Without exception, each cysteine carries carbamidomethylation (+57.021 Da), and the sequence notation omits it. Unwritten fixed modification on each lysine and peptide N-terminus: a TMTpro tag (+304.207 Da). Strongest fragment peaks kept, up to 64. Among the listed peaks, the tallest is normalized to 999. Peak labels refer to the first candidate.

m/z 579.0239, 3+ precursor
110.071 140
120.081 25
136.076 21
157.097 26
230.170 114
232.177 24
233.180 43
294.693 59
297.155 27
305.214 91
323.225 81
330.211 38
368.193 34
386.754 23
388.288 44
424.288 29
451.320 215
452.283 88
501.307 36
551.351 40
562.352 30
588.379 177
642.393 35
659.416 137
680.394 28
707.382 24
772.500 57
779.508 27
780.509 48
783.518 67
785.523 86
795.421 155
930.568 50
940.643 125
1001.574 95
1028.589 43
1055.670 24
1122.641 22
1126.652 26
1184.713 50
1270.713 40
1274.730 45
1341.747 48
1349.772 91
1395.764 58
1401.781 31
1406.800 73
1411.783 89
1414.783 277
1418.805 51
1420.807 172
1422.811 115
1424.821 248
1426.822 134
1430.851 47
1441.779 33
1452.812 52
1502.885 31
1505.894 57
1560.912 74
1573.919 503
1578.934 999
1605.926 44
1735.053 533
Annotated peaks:
* 451.32 = y1 +K
* 940.64 = y3 +GK
* 1055.67 = y4 +D
* 1184.71 = y5 +E
* 642.39 = y6²⁺ +V
* 452.28 = b1 +F
* 551.35 = b2 +V
* 680.39 = b3 +E
* 795.42 = b4 +D
* 424.29 = a1
* 1735.05 = parent
* 120.08 = imm F
* 305.21 = tag ion
Sequence: FVEDGKK
Estimated probability: 0.90
Calculated monoisotopic mass: 1734.0498 Da | Precursor error: +0.1 ppm | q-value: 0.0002 | From protein: 25-hydroxycholesterol 7-alpha-hydroxylase (Cyp7b1, Q63688) | Location: 323-329 | Species: Rattus norvegicus | Precursor neutral mass: 1734.050 Da | Residues whose order the peaks leave open: G5-K6

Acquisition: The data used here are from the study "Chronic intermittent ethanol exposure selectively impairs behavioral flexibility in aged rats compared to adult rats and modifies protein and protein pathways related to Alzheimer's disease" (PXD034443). Taxon: Rattus norvegicus. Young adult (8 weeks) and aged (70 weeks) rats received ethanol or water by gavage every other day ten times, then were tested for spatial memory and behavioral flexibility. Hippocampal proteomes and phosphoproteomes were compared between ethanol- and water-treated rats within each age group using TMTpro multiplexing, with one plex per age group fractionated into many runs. Sample details: material: hippocampus; time: young adult (8 weeks old at start); tmt mix: ethanol gavage and water gavage rats; fraction: 9. Proteolysis: trypsin. MS used: Q Exactive HF.